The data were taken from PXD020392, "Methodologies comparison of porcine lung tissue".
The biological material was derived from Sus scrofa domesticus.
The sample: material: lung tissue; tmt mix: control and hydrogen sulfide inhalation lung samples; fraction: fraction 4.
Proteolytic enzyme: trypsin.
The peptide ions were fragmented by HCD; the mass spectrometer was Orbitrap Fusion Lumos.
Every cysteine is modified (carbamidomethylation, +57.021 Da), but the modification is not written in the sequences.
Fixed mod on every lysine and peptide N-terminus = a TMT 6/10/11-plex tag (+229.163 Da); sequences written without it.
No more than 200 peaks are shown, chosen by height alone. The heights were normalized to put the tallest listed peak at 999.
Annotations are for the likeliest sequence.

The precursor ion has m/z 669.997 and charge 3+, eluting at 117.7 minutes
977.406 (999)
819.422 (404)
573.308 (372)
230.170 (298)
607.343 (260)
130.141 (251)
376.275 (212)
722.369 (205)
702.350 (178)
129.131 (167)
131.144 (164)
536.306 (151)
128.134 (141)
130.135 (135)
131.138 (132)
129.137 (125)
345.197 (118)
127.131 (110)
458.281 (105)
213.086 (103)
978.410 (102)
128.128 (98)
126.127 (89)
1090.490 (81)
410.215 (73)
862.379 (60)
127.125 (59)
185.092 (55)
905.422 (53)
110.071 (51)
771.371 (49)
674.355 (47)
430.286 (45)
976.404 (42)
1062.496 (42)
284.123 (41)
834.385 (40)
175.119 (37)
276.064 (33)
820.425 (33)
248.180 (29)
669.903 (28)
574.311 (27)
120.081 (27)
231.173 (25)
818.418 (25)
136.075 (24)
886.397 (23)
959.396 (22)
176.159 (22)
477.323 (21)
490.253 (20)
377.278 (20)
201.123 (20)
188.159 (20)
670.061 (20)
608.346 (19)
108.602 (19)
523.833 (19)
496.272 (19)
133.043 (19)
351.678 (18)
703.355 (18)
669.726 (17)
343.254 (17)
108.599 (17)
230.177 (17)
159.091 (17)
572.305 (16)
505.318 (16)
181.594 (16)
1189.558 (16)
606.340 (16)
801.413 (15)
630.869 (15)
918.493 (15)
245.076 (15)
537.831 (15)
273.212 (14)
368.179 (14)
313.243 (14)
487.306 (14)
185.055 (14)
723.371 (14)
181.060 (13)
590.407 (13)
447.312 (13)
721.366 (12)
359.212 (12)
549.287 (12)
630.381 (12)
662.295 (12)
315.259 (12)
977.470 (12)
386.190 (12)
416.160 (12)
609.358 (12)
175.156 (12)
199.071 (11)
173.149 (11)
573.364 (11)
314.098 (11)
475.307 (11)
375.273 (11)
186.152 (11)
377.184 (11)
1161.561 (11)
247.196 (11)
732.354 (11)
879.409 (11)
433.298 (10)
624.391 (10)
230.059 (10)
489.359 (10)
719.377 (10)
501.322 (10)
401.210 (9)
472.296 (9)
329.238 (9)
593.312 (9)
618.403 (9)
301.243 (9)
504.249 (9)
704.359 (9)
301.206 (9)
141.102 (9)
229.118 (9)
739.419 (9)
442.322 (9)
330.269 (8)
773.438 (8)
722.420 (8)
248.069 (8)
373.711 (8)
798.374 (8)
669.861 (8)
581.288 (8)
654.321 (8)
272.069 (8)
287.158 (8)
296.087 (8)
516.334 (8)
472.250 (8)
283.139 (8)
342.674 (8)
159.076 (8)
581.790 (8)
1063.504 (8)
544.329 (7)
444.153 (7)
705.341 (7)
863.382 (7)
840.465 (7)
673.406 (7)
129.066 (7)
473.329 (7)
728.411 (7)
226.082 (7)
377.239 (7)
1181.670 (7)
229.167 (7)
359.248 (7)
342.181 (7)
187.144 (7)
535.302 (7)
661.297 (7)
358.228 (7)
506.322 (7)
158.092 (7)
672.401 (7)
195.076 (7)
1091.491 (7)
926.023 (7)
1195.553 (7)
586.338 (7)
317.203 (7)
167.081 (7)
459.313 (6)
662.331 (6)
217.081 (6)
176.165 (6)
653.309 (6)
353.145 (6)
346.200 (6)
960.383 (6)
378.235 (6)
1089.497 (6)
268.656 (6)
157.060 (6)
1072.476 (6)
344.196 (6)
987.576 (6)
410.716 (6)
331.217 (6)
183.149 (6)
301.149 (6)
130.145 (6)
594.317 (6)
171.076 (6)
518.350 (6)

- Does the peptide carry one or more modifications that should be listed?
  Nope.

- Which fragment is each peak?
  {"376.275": "y1", "536.306": "y2", "268.656": "y2++", "607.343": "y3", "722.369": "y4", "819.422": "y5", "410.215": "y5++", "918.493": "y6", "345.197": "b1", "458.281": "b2", "573.308": "b3", "702.350": "b4", "862.379": "b5", "977.406": "b6", "1090.490": "b7", "1189.558": "b8", "359.248": "y1-NH3", "704.359": "y4-H2O", "705.341": "y4-NH3", "801.413": "y5-H2O", "401.210": "y5-H2O++", "959.396": "b6-H2O", "1072.476": "b7-H2O", "317.203": "a1", "430.286": "a2", "674.355": "a4", "834.385": "a5", "1062.496": "a7", "1161.561": "a8", "185.092": "int(PD-CO)", "201.123": "int(ID-CO)", "213.086": "int(PD)", "217.081": "int(DE-CO)", "229.118": "int(ID)", "245.076": "int(DE)", "248.069": "int(CD-CO)", "276.064": "int(CD)", "284.123": "int(PDA)", "444.153": "int(PDAC)", "133.043": "imm(C(cam))", "230.170": "tag ion", "126.127": "tag reporter", "127.125": "tag reporter", "127.131": "tag reporter", "128.128": "tag reporter", "128.134": "tag reporter", "129.131": "tag reporter", "129.137": "tag reporter", "130.135": "tag reporter", "130.141": "tag reporter", "130.145": "tag reporter", "131.138": "tag reporter", "131.144": "tag reporter", "231.173": "tag ion iso1", "346.200": "b1 iso1", "377.278": "y1 iso1", "410.716": "y5++ iso1", "574.311": "b3 iso1", "608.346": "y3 iso1", "703.355": "b4 iso1", "723.371": "y4 iso1", "820.425": "y5 iso1", "863.382": "b5 iso1", "978.410": "b6 iso1", "1063.504": "a7 iso1", "1091.491": "b7 iso1"}

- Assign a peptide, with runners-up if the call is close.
  DIDECDIVPDACK (99%)

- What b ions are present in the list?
  b1, b2, b3, b4, b5, b6, b7 and b8.

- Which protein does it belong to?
  EGF-containing fibulin-like extracellular matrix protein 1 (EFEMP1, A0A4X1WBU1), residues 142 to 154; number of other genes with the same peptide: 1.

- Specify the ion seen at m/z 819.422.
  For m/z 819.422, the assignment is y5: the last 5 residues (PDACK), charge 1+.

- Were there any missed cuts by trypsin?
  Missed sites: 0.